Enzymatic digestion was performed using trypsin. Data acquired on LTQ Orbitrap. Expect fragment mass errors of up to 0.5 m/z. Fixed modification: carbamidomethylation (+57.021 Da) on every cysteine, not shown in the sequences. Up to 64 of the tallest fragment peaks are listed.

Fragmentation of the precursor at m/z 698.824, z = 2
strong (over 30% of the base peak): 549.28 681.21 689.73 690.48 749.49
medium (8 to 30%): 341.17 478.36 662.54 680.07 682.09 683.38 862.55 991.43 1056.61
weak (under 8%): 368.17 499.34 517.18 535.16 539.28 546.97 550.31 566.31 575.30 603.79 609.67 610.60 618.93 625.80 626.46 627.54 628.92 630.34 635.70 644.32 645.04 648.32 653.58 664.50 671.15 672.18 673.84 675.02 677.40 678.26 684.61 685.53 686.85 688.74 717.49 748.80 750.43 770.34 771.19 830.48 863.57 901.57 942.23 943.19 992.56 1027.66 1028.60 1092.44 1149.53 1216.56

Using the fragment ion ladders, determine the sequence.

Since the precursor at m/z 698.824 has charge 2+, its neutral mass is 1395.633 Da.

We read the y series from the C-terminus, starting from water plus a proton (19.018):
y ion 341.17: +322.15 = an open gap
y ion 478.36: +137.19 = H
y ion 549.28: +70.92 = A
y ion 662.54: +113.26 = L/I
y ion 749.49: +86.95 = S
y ion 862.55: +113.06 = L/I
y ion 991.43: +128.88 = E
y ion 1149.53: +158.10 = a gap that may be A + S, or G + T (this step gives no order)
From the last y ion to the intact peptide (MH+): 247.11 = a gap that may be C(+57.02) + S (this step gives no order)

b ladder, starting at 1.007 for a proton, read from the N-terminus:
b ion 535.16: +534.15 = an open gap
b ion 648.32: +113.16 = L/I
b ion 1056.61: +408.29 = an open gap
b ion 1216.56: +159.95 = C(+57.02)
(MH+ - H2O) less the final b ion: 162.07 = an open gap

From these steps alone: [247.11 Da][158.10 Da]ELSLAHC[162.07 Da]. L stands for leucine or isoleucine, which have the same mass.

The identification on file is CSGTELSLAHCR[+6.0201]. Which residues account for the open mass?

247.11 Da is C[+57.0215]S, whose residues add up to 247.063.
158.10 Da is GT, whose residues add up to 158.069.
162.07 Da is R[+6.0201], whose residues add up to 162.121.
The whole peptide comes to 1395.633 Da, against 1395.633 measured.

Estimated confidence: secure, 99%
Assignments: 689.73 precursor-H2O^2+ | 749.49 y6 | 549.28 y4 | 478.36 y3 | 662.54 y5 | 862.55 y7 | 991.43 y8 | 1056.61 b10 | 341.17 y2 | 1149.53 y10 | 630.34 b6-H2O | 863.57 y7 iso1 | 830.48 b8-H2O | 750.43 y6 iso1 | 901.57 b9-H2O | 517.18 b5-H2O | 1216.56 b11 | 550.31 y4 iso1 | 648.32 b6 | 992.56 y8 iso1 | 535.16 b5 | 717.49 b7-H2O